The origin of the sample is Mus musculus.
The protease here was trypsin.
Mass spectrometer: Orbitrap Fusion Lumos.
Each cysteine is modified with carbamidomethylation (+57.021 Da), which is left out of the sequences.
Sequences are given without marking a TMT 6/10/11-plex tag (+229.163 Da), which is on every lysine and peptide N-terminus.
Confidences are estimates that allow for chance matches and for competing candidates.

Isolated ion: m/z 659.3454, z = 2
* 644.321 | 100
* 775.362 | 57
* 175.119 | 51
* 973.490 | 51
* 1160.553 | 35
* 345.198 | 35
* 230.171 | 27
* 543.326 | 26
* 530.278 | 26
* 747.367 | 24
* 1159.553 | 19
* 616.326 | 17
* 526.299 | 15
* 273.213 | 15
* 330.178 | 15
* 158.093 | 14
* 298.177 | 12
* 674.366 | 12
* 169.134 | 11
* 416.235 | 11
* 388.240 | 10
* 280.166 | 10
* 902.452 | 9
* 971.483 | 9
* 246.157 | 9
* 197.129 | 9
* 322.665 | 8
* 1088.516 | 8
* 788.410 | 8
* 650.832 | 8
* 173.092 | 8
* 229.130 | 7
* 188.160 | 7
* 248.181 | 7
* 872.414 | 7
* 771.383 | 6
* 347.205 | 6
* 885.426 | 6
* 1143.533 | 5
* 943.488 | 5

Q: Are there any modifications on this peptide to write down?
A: None to report.

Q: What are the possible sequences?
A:
- DANNMPVTAR (0.99)

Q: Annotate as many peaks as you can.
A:
b4: 644.321
b5: 775.362
y1: 175.119
y9: 973.490
b1: 345.198
intact tag: 230.171
y5: 543.326
b3: 530.278
a5: 747.367
a4: 616.326
y5-NH3: 526.299
y3-NH3: 330.178
y1-NH3: 158.093
internal-PVT: 298.177
y6: 674.366
internal-PV-CO: 169.134
b2: 416.235
a2: 388.240
internal-PVT-H2O: 280.166
y8: 902.452
b7: 971.483
y2: 246.157
internal-PV: 197.129
y7: 788.410
parent-NH3²⁺: 650.832
internal-TA: 173.092
y2-NH3: 229.130
b6: 872.414
y7-NH3: 771.383
y3: 347.205
y8-NH3: 885.426
a7: 943.488

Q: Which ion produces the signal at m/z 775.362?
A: That peak, m/z 775.362, is b5: the first 5 residues (DANNM), charge 1+.

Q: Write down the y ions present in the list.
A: y1, y2, y3, y5, y6, y7, y8 and y9.

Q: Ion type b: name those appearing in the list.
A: b1, b2, b3, b4, b5, b6 and b7.

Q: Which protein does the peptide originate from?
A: Peroxiredoxin-6 (Prdx6, Q6A0D0), residues 126 to 135.